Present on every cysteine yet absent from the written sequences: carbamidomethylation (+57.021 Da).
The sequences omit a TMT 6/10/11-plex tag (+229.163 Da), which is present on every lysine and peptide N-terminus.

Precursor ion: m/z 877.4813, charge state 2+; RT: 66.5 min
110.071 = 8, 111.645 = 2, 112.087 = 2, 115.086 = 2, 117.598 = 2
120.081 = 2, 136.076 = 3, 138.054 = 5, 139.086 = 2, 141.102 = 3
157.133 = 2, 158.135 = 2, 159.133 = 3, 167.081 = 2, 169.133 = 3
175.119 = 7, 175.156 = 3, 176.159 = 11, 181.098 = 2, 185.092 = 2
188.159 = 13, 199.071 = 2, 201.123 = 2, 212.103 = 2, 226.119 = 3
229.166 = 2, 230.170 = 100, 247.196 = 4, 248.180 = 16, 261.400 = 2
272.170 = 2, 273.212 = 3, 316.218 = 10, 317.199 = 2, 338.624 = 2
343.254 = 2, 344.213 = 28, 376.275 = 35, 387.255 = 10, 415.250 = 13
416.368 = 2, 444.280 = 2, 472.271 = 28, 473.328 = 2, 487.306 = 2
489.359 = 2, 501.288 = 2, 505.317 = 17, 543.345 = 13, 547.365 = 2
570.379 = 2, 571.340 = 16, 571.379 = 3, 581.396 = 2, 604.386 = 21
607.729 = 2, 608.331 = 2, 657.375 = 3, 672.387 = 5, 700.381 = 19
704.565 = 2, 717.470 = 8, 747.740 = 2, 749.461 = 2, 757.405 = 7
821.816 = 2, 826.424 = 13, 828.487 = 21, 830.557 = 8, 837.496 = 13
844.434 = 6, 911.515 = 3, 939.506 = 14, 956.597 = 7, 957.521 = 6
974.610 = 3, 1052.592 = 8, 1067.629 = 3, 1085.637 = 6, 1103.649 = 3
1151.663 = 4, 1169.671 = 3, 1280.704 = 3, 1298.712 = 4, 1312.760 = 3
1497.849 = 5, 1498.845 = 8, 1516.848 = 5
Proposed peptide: NAGVEGS[Phospho]LIVEK 99%
Modifications: phosphorylation on S7 | Molecular formula: C68[13C]8H131N16[15N]2O26P | Calculated monoisotopic mass: 1752.9429 Da | Precursor error: +3.0 ppm | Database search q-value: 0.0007 | Observed mass: 1752.948 Da
Marked peaks: {"intact tag": 230.170, "a1": 316.218, "b1": 344.213, "y1": 376.275, "a2": 387.255, "b2": 415.250, "a3": 444.280, "b3": 472.271, "y2-18": 487.306, "y2": 505.317, "a4": 543.345, "b4": 571.340, "y3": 604.386, "a5": 672.387, "b5": 700.381, "y4": 717.470, "b6": 757.405, "b7-98": 826.424, "p-98^2": 828.487, "y5": 830.557, "b8-98": 939.506, "y7-98": 956.597, "b9-98": 1052.592, "y8-98": 1085.637, "b10-98": 1151.663, "b11-98": 1280.704, "y11-98": 1312.760}

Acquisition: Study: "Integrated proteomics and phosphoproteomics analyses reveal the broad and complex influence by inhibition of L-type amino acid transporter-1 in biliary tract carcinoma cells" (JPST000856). The analysed material came from Homo sapiens. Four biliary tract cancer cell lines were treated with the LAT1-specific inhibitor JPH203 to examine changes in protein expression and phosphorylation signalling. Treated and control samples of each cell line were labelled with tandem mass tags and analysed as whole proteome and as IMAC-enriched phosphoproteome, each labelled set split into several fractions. The sample: strain: KKU-213; material: biliary tract cancer cells; extract: IMAC phosphopeptide enrichment. Protease used: trypsin. Instrument for these spectra: Q Exactive.